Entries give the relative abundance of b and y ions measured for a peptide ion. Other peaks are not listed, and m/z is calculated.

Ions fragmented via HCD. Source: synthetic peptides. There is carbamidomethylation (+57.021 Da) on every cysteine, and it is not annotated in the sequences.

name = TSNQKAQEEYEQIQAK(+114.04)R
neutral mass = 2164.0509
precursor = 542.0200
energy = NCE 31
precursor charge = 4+
> 175.12 / 80 <y1>
> 189.09 / 160 <b2>
> 244.65 / 10 <y3²⁺>
> 303.13 / 10 <b3>
> 308.68 / 40 <y4²⁺>
> 365.22 / 40 <y5²⁺>
> 417.26 / 170 <y2>
> 429.25 / 20 <y6²⁺>
> 431.19 / 50 <b4>
> 444.21 / 40 <b8²⁺>
> 488.29 / 729 <y3>
> 508.74 / 210 <b9²⁺>
> 536.27 / 30 <y12³⁺>
> 575.30 / 20 <y8²⁺>
> 590.27 / 130 <b10²⁺>
> 616.35 / 999 <y4>
> 630.32 / 60 <b6>
> 654.79 / 190 <b11²⁺>
> 718.82 / 90 <b12²⁺>
> 729.44 / 260 <y5>
> 758.38 / 50 <b7>
> 857.50 / 70 <y6>
> 887.42 / 60 <b8>
> 986.54 / 30 <y7>
> 1016.46 / 150 <b9>
> 1179.53 / 40 <b10>
> 1308.57 / 50 <b11>

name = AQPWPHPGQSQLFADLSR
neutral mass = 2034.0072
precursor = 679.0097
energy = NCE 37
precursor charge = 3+
> 175.12 / 170 <y1>
> 200.10 / 310 <b2>
> 375.24 / 330 <y3>
> 490.26 / 110 <y4>
> 561.30 / 200 <y5>
> 611.31 / 30 <y11²⁺>
> 659.84 / 220 <y12²⁺>
> 708.37 / 300 <y6>
> 728.37 / 110 <y13²⁺>
> 776.90 / 140 <y14²⁺>
> 814.40 / 180 <b7>
> 821.45 / 170 <y7>
> 869.94 / 40 <y15²⁺>
> 918.46 / 80 <y16²⁺>
> 1036.54 / 120 <y9>
> 1164.60 / 30 <y10>
> 1221.62 / 150 <y11>
> 1318.68 / 999 <y12>
> 1455.73 / 40 <y13>
> 1552.79 / 90 <y14>

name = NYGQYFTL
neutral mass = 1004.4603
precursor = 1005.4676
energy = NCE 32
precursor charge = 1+
> 233.15 / 160 <y2>
> 278.11 / 999 <b2>
> 335.14 / 420 <b3>
> 380.22 / 60 <y3>
> 463.19 / 490 <b4>
> 626.26 / 260 <b5>
> 773.33 / 50 <b6>

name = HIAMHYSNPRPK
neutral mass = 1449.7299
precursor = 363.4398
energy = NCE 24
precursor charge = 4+
> 147.11 / 500 <y1>
> 244.17 / 278 <y2>
> 249.16 / 389 <y4²⁺>
> 251.15 / 278 <b2>
> 295.65 / 611 <b5²⁺>
> 322.19 / 611 <b3>
> 333.51 / 444 <y8³⁺>
> 349.70 / 139 <y6²⁺>
> 377.18 / 166 <b6²⁺>
> 400.87 / 250 <y10³⁺>
> 403.20 / 333 <b10³⁺>
> 420.69 / 389 <b7²⁺>
> 431.23 / 694 <y7²⁺>
> 435.55 / 111 <b11³⁺>
> 438.56 / 111 <y11³⁺>
> 453.23 / 999 <b4>
> 497.32 / 860 <y4>
> 499.76 / 583 <y8²⁺>
> 590.29 / 416 <b5>
> 600.80 / 333 <y10²⁺>
> 611.36 / 333 <y5>
> 698.39 / 416 <y6>

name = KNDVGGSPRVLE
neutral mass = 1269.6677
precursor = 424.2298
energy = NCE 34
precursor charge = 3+
> 148.06 / 969 <y1>
> 229.12 / 30 <b4²⁺>
> 243.15 / 90 <b2>
> 257.63 / 70 <b5²⁺>
> 261.14 / 100 <y2>
> 286.15 / 10 <b6²⁺>
> 307.19 / 230 <y5²⁺>
> 329.66 / 10 <b7²⁺>
> 350.70 / 10 <y6²⁺>
> 358.17 / 420 <b3>
> 360.21 / 10 <y3>
> 456.24 / 559 <b9²⁺>
> 457.24 / 180 <b4>
> 505.77 / 160 <b10²⁺>
> 514.26 / 100 <b5>
> 516.31 / 70 <y4>
> 562.31 / 70 <b11²⁺>
> 571.28 / 250 <b6>
> 613.37 / 999 <y5>
> 658.32 / 30 <b7>
> 700.40 / 60 <y6>
> 757.42 / 70 <y7>
> 814.44 / 70 <y8>

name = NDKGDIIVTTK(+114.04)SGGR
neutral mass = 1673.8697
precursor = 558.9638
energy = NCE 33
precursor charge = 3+
> 175.12 / 30 <y1>
> 230.08 / 30 <b2>
> 232.14 / 30 <y2>
> 289.16 / 140 <y3>
> 309.67 / 70 <y5²⁺>
> 322.16 / 10 <b6²⁺>
> 358.17 / 40 <b3>
> 360.19 / 170 <y6²⁺>
> 376.19 / 569 <y4>
> 378.70 / 30 <b7²⁺>
> 410.72 / 160 <y7²⁺>
> 415.19 / 20 <b4>
> 428.23 / 20 <b8²⁺>
> 460.25 / 60 <y8²⁺>
> 478.76 / 30 <b9²⁺>
> 530.22 / 190 <b5>
> 618.33 / 420 <y5>
> 643.30 / 789 <b6>
> 650.35 / 10 <b11²⁺>
> 659.36 / 10 <y12²⁺>
> 719.38 / 539 <y6>
> 723.41 / 40 <y13²⁺>
> 756.39 / 589 <b7>
> 780.92 / 10 <y14²⁺>
> 820.43 / 999 <y7>
> 855.46 / 130 <b8>
> 919.50 / 370 <y8>
> 956.50 / 20 <b9>
> 1032.58 / 20 <y9>
> 1057.55 / 10 <b10>

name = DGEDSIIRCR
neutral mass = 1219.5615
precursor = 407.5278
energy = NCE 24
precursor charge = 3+
> 173.06 / 90 <b2>
> 175.12 / 10 <y1>
> 246.13 / 60 <y3²⁺>
> 302.10 / 30 <b3>
> 302.67 / 90 <y4²⁺>
> 359.21 / 90 <y5²⁺>
> 402.73 / 430 <y6²⁺>
> 460.24 / 999 <y7²⁺>
> 524.76 / 450 <y8²⁺>
> 553.27 / 340 <y9²⁺>

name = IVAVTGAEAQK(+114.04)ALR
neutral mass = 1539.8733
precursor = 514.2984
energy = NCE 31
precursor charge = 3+
> 175.12 / 210 <y1>
> 213.16 / 619 <b2>
> 284.20 / 260 <b3>
> 288.20 / 130 <y2>
> 301.19 / 30 <y4²⁺>
> 359.24 / 260 <y3>
> 365.22 / 10 <y5²⁺>
> 383.27 / 20 <b4>
> 400.74 / 70 <y6²⁺>
> 465.26 / 70 <y7²⁺>
> 484.31 / 10 <b5>
> 500.78 / 150 <y8²⁺>
> 529.29 / 270 <y9²⁺>
> 579.81 / 999 <y10²⁺>
> 601.38 / 330 <y4>
> 612.37 / 10 <b7>
> 629.35 / 190 <y11²⁺>
> 664.87 / 390 <y12²⁺>
> 714.40 / 100 <y13²⁺>
> 729.44 / 350 <y5>
> 741.41 / 20 <b8>
> 800.47 / 529 <y6>
> 929.52 / 430 <y7>
> 1000.55 / 160 <y8>
> 1057.57 / 380 <y9>
> 1158.62 / 370 <y10>